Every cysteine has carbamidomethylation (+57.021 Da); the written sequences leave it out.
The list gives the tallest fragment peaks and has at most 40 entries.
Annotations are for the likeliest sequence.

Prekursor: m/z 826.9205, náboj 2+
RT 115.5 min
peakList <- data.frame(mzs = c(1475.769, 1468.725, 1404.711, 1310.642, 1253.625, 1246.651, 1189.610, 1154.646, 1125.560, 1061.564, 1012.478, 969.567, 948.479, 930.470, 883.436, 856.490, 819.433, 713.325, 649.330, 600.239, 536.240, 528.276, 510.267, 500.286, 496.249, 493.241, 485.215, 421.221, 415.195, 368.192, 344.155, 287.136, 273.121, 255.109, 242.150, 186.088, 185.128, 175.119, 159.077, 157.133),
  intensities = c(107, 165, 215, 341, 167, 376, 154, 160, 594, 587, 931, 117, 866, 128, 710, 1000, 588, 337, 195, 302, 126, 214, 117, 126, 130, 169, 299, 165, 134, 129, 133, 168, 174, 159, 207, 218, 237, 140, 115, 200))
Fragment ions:
- 175.119: y1+
- 485.215: y3+
- 600.239: y4+
- 713.325: y5+
- 883.436: y7+
- 1012.478: y8+
- 1125.560: y9+
- 1253.625: y10+
- 1310.642: y11+
- 1468.725: y13+
- 185.128: b2+
- 242.150: b3+
- 528.276: b6+
- 421.221: y3-CH4SO+
- 649.330: y5-CH4SO+
- 819.433: y7-CH4SO+
- 948.479: y8-CH4SO+
- 1061.564: y9-CH4SO+
- 1246.651: y11-CH4SO+
- 1404.711: y13-CH4SO+
- 510.267: b6-H2O+
- 157.133: a2+
- 500.286: a6+
- 159.077: int(GT)
- 186.088: int(GQ)
- 287.136: int(TGQ)
- 344.155: int(GTGQ)
Leading candidate: IAGTGQIEGLLDYM(+15.99)R
Reliability: 0.99
PTMs: oxidation on M14; Chemical formula: C71H117N19O24S; Theoretical neutral mass: 1651.8240 Da; Precursor error: +1.5 ppm; Intensity explained: 76%; Bond coverage: 11 of 14; From protein: Cytochrome b-c1 complex subunit 1, mitochondrial (COR1, P07256); Residues: 433-447; Observed mass: 1651.826 Da

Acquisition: Source organism: Saccharomyces cerevisiae. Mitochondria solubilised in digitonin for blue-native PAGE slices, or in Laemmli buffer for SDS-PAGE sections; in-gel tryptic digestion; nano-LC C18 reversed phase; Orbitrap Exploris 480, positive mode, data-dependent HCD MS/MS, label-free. Sample conditions: material: mitochondria. The enzyme used for digestion was trypsin. The instrument in this experiment was Orbitrap Exploris 480.